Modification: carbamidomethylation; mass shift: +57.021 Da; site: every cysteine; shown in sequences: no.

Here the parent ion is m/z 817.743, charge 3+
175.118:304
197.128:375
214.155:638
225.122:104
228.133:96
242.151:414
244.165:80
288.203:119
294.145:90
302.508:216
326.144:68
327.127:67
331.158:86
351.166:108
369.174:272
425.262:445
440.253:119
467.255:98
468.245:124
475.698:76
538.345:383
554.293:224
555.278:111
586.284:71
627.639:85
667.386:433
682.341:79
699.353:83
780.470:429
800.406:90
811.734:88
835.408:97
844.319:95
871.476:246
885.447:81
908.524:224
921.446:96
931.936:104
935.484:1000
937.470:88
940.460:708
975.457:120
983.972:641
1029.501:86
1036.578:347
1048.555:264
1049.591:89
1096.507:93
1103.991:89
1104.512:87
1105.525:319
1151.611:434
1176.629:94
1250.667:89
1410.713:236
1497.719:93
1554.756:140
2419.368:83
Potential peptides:
- QLSGVSPNNGSCVDQQLELHLR (prob. 99%)
Modifications: only the fixed ones | Chemical formula: C101H167N33O36S | Calculated mass: 2450.1972 Da | Bonds covered: 16 of 21 | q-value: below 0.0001 | Neutral mass: 2450.207 Da | Order not shown by the fragments: Q1-L2, S3-V5, P7-N9
Marked peaks: {"y1": 175.118, "y2": 288.203, "y3": 425.262, "y4": 538.345, "y5": 667.386, "y6": 780.470, "y7": 908.524, "y8": 1036.578, "y9": 1151.611, "y10": 1250.667, "y11": 1410.713, "y12": 1497.719, "y13": 1554.756, "y16++": 940.460, "y17++": 983.972, "y20++": 1105.525, "b2": 242.151, "y16-NH3++": 931.936, "y17-NH3++": 975.457, "b2-NH3": 225.122, "b4-NH3": 369.174, "b5-H2O": 467.255, "b5-NH3": 468.245, "b6-H2O": 554.293, "b6-NH3": 555.278, "a2": 214.155, "precursor-H2O+++": 811.734, "int PNN": 326.144, "int SGVS": 331.158}

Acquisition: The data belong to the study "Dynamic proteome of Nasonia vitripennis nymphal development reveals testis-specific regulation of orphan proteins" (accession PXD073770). Sample origin: Nasonia vitripennis. Protein digestion was performed with trypsin. The experiment used Q Exactive HF as its mass spectrometer.